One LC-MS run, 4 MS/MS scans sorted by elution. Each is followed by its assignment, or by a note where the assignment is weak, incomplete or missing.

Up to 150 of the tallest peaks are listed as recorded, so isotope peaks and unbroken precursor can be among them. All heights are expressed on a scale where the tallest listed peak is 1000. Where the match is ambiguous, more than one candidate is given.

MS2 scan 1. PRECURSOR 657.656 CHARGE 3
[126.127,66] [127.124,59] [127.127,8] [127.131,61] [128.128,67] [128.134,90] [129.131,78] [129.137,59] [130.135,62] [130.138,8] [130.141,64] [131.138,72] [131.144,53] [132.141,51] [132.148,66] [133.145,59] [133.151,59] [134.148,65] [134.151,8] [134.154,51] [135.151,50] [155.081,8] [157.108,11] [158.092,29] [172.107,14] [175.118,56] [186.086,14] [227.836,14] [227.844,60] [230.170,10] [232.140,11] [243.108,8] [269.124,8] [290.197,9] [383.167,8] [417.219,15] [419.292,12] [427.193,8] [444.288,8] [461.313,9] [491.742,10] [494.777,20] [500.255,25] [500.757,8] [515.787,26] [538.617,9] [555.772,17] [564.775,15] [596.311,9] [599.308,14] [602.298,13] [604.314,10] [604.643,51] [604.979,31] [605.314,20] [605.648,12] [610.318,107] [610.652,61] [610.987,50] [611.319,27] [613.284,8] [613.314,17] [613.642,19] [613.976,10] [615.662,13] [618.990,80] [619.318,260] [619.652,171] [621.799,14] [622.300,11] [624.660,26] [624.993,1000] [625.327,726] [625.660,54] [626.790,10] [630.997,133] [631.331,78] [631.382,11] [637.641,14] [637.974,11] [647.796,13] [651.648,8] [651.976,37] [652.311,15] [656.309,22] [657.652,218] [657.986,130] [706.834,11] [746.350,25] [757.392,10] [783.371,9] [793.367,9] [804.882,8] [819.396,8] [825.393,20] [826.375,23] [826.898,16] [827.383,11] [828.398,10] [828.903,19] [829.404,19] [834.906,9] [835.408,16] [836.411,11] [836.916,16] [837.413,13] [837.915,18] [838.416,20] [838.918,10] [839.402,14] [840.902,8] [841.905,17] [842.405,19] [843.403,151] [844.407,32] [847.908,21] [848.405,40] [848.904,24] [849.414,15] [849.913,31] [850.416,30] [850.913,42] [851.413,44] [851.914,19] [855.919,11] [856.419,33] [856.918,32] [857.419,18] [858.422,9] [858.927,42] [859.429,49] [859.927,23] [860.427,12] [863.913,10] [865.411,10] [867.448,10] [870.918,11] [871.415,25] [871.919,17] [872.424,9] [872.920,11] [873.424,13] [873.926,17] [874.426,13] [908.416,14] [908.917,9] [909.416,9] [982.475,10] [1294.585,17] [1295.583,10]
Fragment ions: 175.118 is y1, 232.140 is y2, 417.219 is y4, 602.298 is y6, 746.350 is y8, 500.255 is y10++, 621.799 is y12++, 461.313 is b1, 843.403 is b4, 564.775 is b6++, 157.108 is y1-H2O, 158.092 is y1-NH3, 982.475 is y10-NH3, 491.742 is y10-NH3++, 613.284 is y12-NH3++, 706.834 is y14-H3PO4++, 631.382 is b3-H3PO4, 825.393 is b4-H2O, 826.375 is b4-NH3, 515.787 is b6-H3PO4++, 555.772 is b6-H2O++, 757.392 is b12-H3PO4++, 624.993 is prec-H3PO4+++, 651.648 is prec-H2O+++, 651.976 is prec-NH3+++, 657.652 is prec+++, 155.081 is PG internal, 186.086 is GQ internal, 243.108 is GQG internal, 427.193 is PGSGQ internal, 126.127 is reporter, 127.124 is reporter, 127.127 is reporter, 127.131 is reporter, 128.128 is reporter, 128.134 is reporter, 129.131 is reporter, 129.137 is reporter, 130.135 is reporter, 130.138 is reporter, 130.141 is reporter, 131.138 is reporter, 131.144 is reporter, 132.141 is reporter, 132.148 is reporter, 133.145 is reporter, 133.151 is reporter, 134.148 is reporter, 134.151 is reporter, 134.154 is reporter, 135.151 is reporter, 500.757 is y10++ iso1, 622.300 is y12++ iso1, 625.327 is prec-H3PO4+++ iso1, 625.660 is prec-H3PO4+++ iso2, 652.311 is prec-NH3+++ iso1, 657.986 is prec+++ iso1, 827.383 is b4-NH3 iso1, 844.407 is b4 iso1
Interpretation: (tmtpro)-RTS(ph)NERPGSGQGQGR (medium, 65%) / (tmtpro)-RT(ph)SNERPGSGQGQGR (very low, 30%)
The doubt is over which residue is modified.

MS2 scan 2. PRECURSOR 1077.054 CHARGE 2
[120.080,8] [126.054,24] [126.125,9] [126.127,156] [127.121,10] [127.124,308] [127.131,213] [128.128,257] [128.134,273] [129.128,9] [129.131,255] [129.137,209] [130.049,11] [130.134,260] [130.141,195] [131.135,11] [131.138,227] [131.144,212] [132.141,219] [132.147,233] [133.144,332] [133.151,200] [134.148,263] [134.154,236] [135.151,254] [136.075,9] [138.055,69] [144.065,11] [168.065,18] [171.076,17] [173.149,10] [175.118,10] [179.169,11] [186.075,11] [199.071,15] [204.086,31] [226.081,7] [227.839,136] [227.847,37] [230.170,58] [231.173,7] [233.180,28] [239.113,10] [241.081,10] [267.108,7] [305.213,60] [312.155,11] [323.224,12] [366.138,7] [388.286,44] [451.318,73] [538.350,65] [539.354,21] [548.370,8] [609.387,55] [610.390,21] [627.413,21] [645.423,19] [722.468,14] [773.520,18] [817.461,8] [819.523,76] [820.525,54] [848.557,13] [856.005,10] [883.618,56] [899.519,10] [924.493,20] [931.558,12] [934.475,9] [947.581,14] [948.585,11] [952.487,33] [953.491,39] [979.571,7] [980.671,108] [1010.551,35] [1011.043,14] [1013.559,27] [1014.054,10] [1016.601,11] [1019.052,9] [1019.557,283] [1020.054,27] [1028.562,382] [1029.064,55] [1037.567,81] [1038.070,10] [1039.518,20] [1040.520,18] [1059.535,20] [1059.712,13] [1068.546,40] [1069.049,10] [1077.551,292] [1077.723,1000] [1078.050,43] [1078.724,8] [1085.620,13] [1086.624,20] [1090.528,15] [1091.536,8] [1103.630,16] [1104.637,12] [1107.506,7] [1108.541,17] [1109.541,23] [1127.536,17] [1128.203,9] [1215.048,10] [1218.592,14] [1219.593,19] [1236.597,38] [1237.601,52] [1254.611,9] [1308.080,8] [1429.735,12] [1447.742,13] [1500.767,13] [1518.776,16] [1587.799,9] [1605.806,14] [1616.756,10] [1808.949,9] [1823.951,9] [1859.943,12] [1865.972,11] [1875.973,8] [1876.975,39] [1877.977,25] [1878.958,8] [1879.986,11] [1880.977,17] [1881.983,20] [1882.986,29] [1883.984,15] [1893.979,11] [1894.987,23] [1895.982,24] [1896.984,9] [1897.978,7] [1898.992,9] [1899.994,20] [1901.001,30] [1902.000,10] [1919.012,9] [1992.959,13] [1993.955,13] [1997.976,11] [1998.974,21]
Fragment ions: 451.318 is y1, 538.350 is y2, 609.387 is y3, 722.468 is y4, 819.523 is y5, 947.581 is y6, 817.461 is y9++, 952.487 is b6, 1039.518 is b7, 1016.601 is y7-H3PO4, 1103.630 is y8-H3PO4, 241.081 is b2-H2O, 934.475 is b6-H2O, 1108.541 is b8-H3PO4, 1236.597 is b9-H3PO4, 924.493 is a6, 305.213 is whole tag, 126.125 is reporter, 126.127 is reporter, 127.121 is reporter, 127.124 is reporter, 127.131 is reporter, 128.128 is reporter, 128.134 is reporter, 129.128 is reporter, 129.131 is reporter, 129.137 is reporter, 130.134 is reporter, 130.141 is reporter, 131.135 is reporter, 131.138 is reporter, 131.144 is reporter, 132.141 is reporter, 132.147 is reporter, 133.144 is reporter, 133.151 is reporter, 134.148 is reporter, 134.154 is reporter, 135.151 is reporter, 539.354 is y2 iso1, 610.390 is y3 iso1, 820.525 is y5 iso1, 948.585 is y6 iso1, 953.491 is b6 iso1, 1040.520 is b7 iso1, 1104.637 is y8-H3PO4 iso1, 1109.541 is b8-H3PO4 iso1, 1237.601 is b9-H3PO4 iso1
Interpretation: (ac)-SESSSK(tmtpro)SS(ph)QPLASK(tmtpro) (high, 98%)

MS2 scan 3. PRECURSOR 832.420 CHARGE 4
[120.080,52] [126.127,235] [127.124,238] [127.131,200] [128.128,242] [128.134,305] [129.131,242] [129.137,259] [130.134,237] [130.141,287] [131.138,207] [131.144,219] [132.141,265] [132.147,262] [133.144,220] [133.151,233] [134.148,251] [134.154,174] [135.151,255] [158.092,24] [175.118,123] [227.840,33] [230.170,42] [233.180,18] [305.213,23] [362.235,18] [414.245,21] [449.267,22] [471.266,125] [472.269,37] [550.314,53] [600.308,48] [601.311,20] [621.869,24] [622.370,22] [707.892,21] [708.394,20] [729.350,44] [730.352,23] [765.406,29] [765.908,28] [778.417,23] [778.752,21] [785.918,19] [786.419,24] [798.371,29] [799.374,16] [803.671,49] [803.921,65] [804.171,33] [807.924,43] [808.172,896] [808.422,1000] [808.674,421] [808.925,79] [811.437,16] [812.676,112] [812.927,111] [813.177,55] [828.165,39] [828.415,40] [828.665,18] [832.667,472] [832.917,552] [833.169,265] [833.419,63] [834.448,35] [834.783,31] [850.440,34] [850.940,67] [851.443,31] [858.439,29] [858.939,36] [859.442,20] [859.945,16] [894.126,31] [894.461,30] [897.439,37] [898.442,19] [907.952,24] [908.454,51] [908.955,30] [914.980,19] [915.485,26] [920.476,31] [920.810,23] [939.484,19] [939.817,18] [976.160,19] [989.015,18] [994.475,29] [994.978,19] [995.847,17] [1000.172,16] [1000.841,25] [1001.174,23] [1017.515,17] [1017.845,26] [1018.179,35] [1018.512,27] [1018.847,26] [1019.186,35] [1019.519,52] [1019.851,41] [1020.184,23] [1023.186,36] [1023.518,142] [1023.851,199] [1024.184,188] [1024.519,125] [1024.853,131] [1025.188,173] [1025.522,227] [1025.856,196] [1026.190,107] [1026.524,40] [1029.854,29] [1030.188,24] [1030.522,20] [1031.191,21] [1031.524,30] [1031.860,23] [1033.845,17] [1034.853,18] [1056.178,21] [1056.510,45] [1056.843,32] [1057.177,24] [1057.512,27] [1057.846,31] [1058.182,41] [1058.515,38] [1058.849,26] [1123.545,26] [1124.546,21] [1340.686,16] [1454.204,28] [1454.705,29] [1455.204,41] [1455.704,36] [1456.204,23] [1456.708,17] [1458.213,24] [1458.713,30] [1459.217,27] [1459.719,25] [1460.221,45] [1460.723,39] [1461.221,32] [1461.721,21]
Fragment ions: 175.118 is y1, 414.245 is y4, 471.266 is y5, 600.308 is y6, 729.350 is y7, 362.235 is b1, 449.267 is b2, 550.314 is b3, 621.869 is b6++, 707.892 is b8++, 765.406 is b9++, 858.439 is b11++, 914.980 is b12++, 158.092 is y1-NH3, 798.371 is y8-H3PO4, 897.439 is y9-H3PO4, 785.918 is y15-H3PO4++, 850.440 is y16-H3PO4++, 907.952 is y17-H3PO4++, 807.924 is prec-H3PO4++++, 828.165 is prec-NH3++++, 120.080 is imm F, 305.213 is whole tag, 126.127 is reporter, 127.124 is reporter, 127.131 is reporter, 128.128 is reporter, 128.134 is reporter, 129.131 is reporter, 129.137 is reporter, 130.134 is reporter, 130.141 is reporter, 131.138 is reporter, 131.144 is reporter, 132.141 is reporter, 132.147 is reporter, 133.144 is reporter, 133.151 is reporter, 134.148 is reporter, 134.154 is reporter, 135.151 is reporter, 472.269 is y5 iso1, 601.311 is y6 iso1, 622.370 is b6++ iso1, 708.394 is b8++ iso1, 730.352 is y7 iso1, 765.908 is b9++ iso1, 786.419 is y15-H3PO4++ iso1, 799.374 is y8-H3PO4 iso1, 828.415 is prec-NH3++++ iso1, 828.665 is prec-NH3++++ iso2, 850.940 is y16-H3PO4++ iso1, 851.443 is y16-H3PO4++ iso2, 858.939 is b11++ iso1, 859.442 is b11++ iso2, 859.945 is b11++ iso3, 898.442 is y9-H3PO4 iso1, 908.454 is y17-H3PO4++ iso1, 908.955 is y17-H3PO4++ iso2, 915.485 is b12++ iso1
Interpretation: (tmtpro)-GSTPYK(tmtpro)GDDEGIFISRVS(ph)EEGPAAR (fairly high, 90%) / (tmtpro)-GSTPYK(tmtpro)GDDEGIFIS(ph)RVSEEGPAAR (very low, 5%)
The doubt is over which residue is modified.

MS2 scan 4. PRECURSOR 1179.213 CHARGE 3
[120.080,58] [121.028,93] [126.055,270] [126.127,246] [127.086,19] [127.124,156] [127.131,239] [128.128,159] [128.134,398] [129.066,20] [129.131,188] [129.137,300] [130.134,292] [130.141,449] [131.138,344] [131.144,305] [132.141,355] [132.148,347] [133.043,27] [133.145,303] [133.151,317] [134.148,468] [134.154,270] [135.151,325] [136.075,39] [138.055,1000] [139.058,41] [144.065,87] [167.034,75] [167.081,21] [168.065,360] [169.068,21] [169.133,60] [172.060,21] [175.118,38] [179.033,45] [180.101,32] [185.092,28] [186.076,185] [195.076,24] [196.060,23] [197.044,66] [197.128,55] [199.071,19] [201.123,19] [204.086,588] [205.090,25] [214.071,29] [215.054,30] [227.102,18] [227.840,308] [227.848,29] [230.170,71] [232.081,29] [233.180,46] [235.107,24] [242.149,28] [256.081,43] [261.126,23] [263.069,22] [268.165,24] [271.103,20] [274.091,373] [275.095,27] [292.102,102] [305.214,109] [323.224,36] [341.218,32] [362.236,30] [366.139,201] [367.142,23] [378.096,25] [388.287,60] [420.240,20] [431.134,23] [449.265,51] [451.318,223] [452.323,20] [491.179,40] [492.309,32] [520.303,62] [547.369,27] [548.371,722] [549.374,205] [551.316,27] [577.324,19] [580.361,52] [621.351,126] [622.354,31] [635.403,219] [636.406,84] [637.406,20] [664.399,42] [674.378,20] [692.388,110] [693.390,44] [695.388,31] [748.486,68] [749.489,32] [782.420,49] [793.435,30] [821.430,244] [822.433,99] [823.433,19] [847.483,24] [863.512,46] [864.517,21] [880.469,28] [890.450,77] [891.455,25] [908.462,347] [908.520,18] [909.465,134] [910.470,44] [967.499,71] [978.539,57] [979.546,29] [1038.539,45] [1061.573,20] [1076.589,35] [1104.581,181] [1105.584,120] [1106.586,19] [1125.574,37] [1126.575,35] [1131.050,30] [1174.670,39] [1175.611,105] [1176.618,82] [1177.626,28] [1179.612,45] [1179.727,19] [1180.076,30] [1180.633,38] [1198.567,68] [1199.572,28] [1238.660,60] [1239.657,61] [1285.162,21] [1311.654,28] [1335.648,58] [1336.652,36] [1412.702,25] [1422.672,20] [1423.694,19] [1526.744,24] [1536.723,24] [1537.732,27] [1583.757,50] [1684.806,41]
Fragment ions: 451.318 is y1, 548.371 is y2, 635.403 is y3, 748.486 is y4, 863.512 is y5, 978.539 is y6, 1125.574 is y7, 1238.660 is y8, 362.236 is b1, 449.265 is b2, 520.303 is b3, 621.351 is b4, 692.388 is b5, 821.430 is b6, 908.462 is b7, 1104.581 is b9, 1175.611 is b10, 1335.648 is b11, 1422.672 is b12, 1536.723 is b13, 1061.573 is y7-CH4SO, 674.378 is b5-H2O, 890.450 is b7-H2O, 492.309 is a3, 793.435 is a6, 880.469 is a7, 1076.589 is a9, 268.165 is PVA internal, 378.096 is M(ox)DD internal, 491.179 is LM(ox)DD internal, 120.080 is imm F, 133.043 is imm C(cam), 305.214 is whole tag, 126.127 is reporter, 127.124 is reporter, 127.131 is reporter, 128.128 is reporter, 128.134 is reporter, 129.131 is reporter, 129.137 is reporter, 130.134 is reporter, 130.141 is reporter, 131.138 is reporter, 131.144 is reporter, 132.141 is reporter, 132.148 is reporter, 133.145 is reporter, 133.151 is reporter, 134.148 is reporter, 134.154 is reporter, 135.151 is reporter, 452.323 is y1 iso1, 549.374 is y2 iso1, 622.354 is b4 iso1, 636.406 is y3 iso1, 637.406 is y3 iso2, 693.390 is b5 iso1, 749.489 is y4 iso1, 822.433 is b6 iso1, 823.433 is b6 iso2, 864.517 is y5 iso1, 891.455 is b7-H2O iso1, 909.465 is b7 iso1, 910.470 is b7 iso2, 979.546 is y6 iso1, 1105.584 is b9 iso1, 1106.586 is b9 iso2, 1126.575 is y7 iso1, 1176.618 is b10 iso1, 1177.626 is b10 iso2, 1239.657 is y8 iso1, 1336.652 is b11 iso1, 1537.732 is b13 iso1
Interpretation: (tmtpro)-GSATAESPVAC(cam)SNS(ph)C(cam)SSFILM(ox)DDLSPK(tmtpro) (very low, 35%) / (tmtpro)-GSATAESPVAC(cam)SNSC(cam)SS(ph)FILM(ox)DDLSPK(tmtpro) (very low, 35%) / (tmtpro)-GSATAESPVAC(cam)SNSC(cam)S(ph)SFILM(ox)DDLSPK(tmtpro) (very low, 25%)
The doubt is over which residue is modified.

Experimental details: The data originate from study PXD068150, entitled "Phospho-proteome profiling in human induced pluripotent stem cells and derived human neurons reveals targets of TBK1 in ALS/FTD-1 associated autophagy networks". Sample origin: Homo sapiens. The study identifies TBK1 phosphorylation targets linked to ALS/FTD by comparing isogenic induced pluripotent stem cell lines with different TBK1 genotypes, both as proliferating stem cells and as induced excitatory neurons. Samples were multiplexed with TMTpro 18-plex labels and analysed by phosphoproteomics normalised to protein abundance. Conditions of this sample: method: TMTpro 18-plex, Orbitrap HCD MS2. Proteolysis was carried out with trypsin. Method used for fragmentation: HCD.